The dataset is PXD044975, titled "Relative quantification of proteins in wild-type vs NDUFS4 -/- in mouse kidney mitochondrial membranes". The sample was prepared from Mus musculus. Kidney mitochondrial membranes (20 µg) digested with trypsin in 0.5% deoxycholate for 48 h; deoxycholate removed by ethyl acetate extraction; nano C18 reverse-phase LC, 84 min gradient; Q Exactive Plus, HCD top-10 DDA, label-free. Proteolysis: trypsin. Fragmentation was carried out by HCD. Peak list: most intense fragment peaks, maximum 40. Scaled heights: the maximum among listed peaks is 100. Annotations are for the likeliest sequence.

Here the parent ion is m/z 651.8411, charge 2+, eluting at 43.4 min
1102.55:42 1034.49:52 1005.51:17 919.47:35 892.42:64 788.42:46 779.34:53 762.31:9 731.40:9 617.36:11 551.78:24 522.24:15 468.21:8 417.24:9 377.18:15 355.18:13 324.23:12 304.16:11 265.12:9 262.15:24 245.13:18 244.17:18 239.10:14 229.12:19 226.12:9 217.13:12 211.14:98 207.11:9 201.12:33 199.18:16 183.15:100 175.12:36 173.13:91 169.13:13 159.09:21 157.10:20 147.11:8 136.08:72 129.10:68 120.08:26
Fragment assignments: a2 = 173.13, y7 = 892.42, y6 = 779.34, y9 = 1102.55, y1 = 175.12, b2 = 201.12, y9^2 = 551.78, y2 = 262.15, y8 = 1005.51, y4 = 522.24, int(PLI) = 324.23, y6-17 = 762.31
Peptide matches:
  TVPLIQEMESR [very high, 99%]
Chemical formula: C55H95N15O19S
Matched intensity: 36%
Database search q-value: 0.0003
Source protein: Protein NipSnap homolog 2 (Nipsnap2, O55126)
Protein's organism: Mus musculus
Specificity: one end was not made by the enzyme
Order not fixed by the main ion series: T1-V2, Q6-E7, M8-E9